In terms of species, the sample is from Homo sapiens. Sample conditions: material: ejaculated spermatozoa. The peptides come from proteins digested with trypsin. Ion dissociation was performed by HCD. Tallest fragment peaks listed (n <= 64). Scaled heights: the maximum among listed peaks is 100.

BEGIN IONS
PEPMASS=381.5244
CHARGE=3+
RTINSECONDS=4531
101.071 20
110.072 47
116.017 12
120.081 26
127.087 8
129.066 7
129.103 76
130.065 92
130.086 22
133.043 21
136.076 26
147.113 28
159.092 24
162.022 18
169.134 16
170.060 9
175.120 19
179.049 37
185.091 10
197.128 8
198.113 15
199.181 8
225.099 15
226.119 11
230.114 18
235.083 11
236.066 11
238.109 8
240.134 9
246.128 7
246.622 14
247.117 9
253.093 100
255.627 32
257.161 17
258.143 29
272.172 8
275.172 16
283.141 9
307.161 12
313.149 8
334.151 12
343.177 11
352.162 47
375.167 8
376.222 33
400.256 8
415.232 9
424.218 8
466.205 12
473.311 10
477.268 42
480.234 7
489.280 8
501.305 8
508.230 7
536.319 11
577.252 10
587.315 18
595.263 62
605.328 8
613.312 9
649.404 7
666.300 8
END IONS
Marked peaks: 147.113 (y1) | 275.172 (y2) | 376.222 (y3) | 477.268 (y4) | 605.328 (y6) | 253.093 (b2) | 352.162 (b3) | 595.263 (b5) | 666.300 (b6) | 129.103 (y1-18) | 130.086 (y1-17) | 257.161 (y2-18) | 258.143 (y2-17) | 587.315 (y6-18) | 235.083 (b2-18) | 334.151 (b3-18) | 577.252 (b5-18) | 225.099 (a2) | 129.066 (internal-GA) | 230.114 (internal-TQ) | 343.177 (internal-VWG) | 480.234 (internal-HVWG) | 101.071 (imm Q) | 110.072 (imm H) | 159.092 (imm W)
Assignment: DHVWGATTQK
Certainty: 99%
Mods: none
Chemical formula: C50H75N15O16
Theoretical neutral mass: 1141.5516 Da
Bond coverage: 8 of 9
Source protein: Protein SPATA31F3 (SPATA31F3, A6NFA0)
Residues: 304-313
Order not fixed by the main ion series: D1-H2